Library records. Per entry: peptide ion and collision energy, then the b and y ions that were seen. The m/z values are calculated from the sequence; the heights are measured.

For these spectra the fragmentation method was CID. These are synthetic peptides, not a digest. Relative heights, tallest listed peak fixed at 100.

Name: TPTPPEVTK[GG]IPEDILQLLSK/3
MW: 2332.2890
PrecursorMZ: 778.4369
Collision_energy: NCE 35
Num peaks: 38
234.145 2 y2
300.155 3 b3
347.229 2 y3
397.208 1 b4
460.313 5 y4
465.287 1 y8^2+
533.282 3 b9^2+
578.335 100 y10^2+
588.372 7 y5
589.824 10 b10^2+
623.304 8 b6
634.877 6 y11^2+
638.351 2 b11^2+
701.456 19 y6
702.872 9 b12^2+
722.372 26 b7
755.946 6 y12^2+
760.386 12 b13^2+
806.469 8 y13^2+
814.540 7 y7
816.928 6 b14^2+
823.420 12 b8
856.004 1 y14^2+
873.470 5 b15^2+
920.525 2 y15^2+
929.567 17 y8
937.499 4 b16^2+
969.051 10 y16^2+
994.041 2 b17^2+
1017.578 22 y17^2+
1050.583 3 b18^2+
1058.609 6 y9
1065.557 5 b9
1068.102 14 y18^2+
1094.099 1 b19^2+
1155.662 87 y10
1178.642 30 b10
1268.746 4 y11

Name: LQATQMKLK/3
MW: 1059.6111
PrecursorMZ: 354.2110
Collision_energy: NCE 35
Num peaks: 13
147.113 1 y1
242.150 16 b2
260.197 1 y2
313.187 2 b3
324.199 2 y5^2+
374.723 5 y6^2+
388.292 1 y3
401.218 13 b7^2+
410.241 100 y7^2+
457.760 2 b8^2+
474.271 20 y8^2+
519.332 2 y4
647.391 2 y5

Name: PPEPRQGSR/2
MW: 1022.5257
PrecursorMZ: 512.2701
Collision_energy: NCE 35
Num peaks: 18
175.119 5 y1
195.113 4 b2
262.151 1 y2
319.172 4 y3
324.155 19 b3
350.696 100 y6^2+
415.217 22 y7^2+
421.208 1 b4
425.214 4 b8^2+
447.231 10 y4
463.744 38 y8^2+
577.309 5 b5
603.332 2 y5
700.385 23 y6
705.368 3 b6
829.427 2 y7
849.421 4 b8
926.480 1 y8

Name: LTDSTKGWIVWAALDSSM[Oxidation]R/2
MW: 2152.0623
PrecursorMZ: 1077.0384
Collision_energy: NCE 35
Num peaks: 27
496.218 53 y4
518.246 12 b5
611.245 24 y5
646.341 24 b6
703.362 18 b7
724.329 18 y6
795.367 41 y7
818.419 18 y14^2+
866.404 59 y8
868.943 18 y15^2+
889.441 53 b8
912.459 53 y16^2+
989.983 47 b18^2+
1002.525 71 b9
1020.496 6 y18^2+
1052.483 100 y9
1101.594 47 b10
1151.551 88 y10
1264.635 65 y11
1287.673 35 b11
1358.710 29 b12
1429.747 18 b13
1450.715 24 y12
1507.736 88 y13
1542.832 18 b14
1635.831 6 y14
1657.858 41 b15

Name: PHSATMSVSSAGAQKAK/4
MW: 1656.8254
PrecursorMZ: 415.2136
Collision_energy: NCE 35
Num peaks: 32
158.773 2 y4^3+
225.138 2 y7^3+
235.119 3 b2
247.622 5 b5^2+
283.159 3 y9^3+
301.685 2 y6^2+
313.142 12 b6^2+
316.182 11 y10^3+
337.203 54 y7^2+
345.193 22 y11^3+
356.658 9 b7^2+
380.719 13 y8^2+
388.873 16 y12^3+
393.188 7 b4
406.192 75 b8^2+
422.555 1 y13^3+
424.235 100 y9^2+
449.708 4 b9^2+
473.769 21 y10^2+
474.303 12 y4
475.245 2 y15^3+
494.236 11 b5
517.285 92 y11^2+
520.931 1 y16^3+
545.341 1 y5
557.253 1 b12^2+
582.806 12 y12^2+
602.362 2 y6
625.276 8 b6
633.330 1 y13^2+
673.399 1 y7
712.308 5 b7

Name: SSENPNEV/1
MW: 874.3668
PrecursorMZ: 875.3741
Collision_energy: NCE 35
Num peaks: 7
418.157 3 b4
458.225 77 y4
515.210 3 b5
572.267 23 y5
629.253 7 b6
701.310 5 y6
758.295 100 b7

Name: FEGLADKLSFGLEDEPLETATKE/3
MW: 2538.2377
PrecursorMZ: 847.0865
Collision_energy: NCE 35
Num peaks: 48
276.155 5 y2
277.118 4 b2
334.140 2 b3
339.669 1 y6^2+
377.203 6 y3
444.737 9 y8^2+
447.224 4 b4
448.240 7 y4
509.259 1 y9^2+
518.261 2 b5
549.288 18 y5
554.787 2 b10^2+
566.772 1 y10^2+
583.298 1 b11^2+
631.293 5 y11^2+
633.288 4 b6
639.840 7 b12^2+
678.330 10 y6
687.835 4 y12^2+
704.361 15 b13^2+
716.346 6 y13^2+
761.383 17 b7
789.880 7 y14^2+
791.415 10 y7
826.396 40 b15^2+
833.396 23 y15^2+
874.467 7 b8
888.467 43 y8
889.938 22 y16^2+
931.465 8 b17^2+
953.986 3 y17^2+
961.499 10 b9
995.986 13 b18^2+
1011.499 7 y18^2+
1017.510 9 y9
1047.018 24 y19^2+
1082.028 13 b20^2+
1103.560 3 y20^2+
1108.567 10 b10
1132.537 100 y10
1165.589 5 b11
1196.600 18 b22^2+
1261.579 11 y11
1278.673 6 b12
1407.715 2 b13
1431.685 2 y13
1522.742 1 b14
1651.785 3 b15

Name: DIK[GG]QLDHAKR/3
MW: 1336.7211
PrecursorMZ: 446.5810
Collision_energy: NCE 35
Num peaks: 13
175.119 2 y1
229.118 4 b2
256.159 8 y4^2+
313.672 3 y5^2+
370.214 17 y6^2+
374.251 3 y3
434.243 11 y7^2+
471.256 4 b3
511.310 3 y4
555.312 100 y8^2+
582.312 2 b9^2+
599.315 2 b4
611.854 9 y9^2+

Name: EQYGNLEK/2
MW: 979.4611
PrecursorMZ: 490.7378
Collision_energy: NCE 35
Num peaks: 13
147.113 20 y1
258.108 20 b2
276.155 20 y2
362.187 20 y6^2+
389.239 33 y3
426.217 6 y7^2+
503.282 14 y4
560.304 96 y5
592.236 2 b5
705.320 22 b6
723.367 100 y6
834.363 58 b7
851.426 10 y7

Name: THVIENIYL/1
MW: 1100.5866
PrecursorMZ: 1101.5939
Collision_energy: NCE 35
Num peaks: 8
338.182 4 b3
451.266 4 b4
580.309 8 b5
694.352 20 b6
764.419 1 y6
807.436 100 b7
863.487 1 y7
970.499 60 b8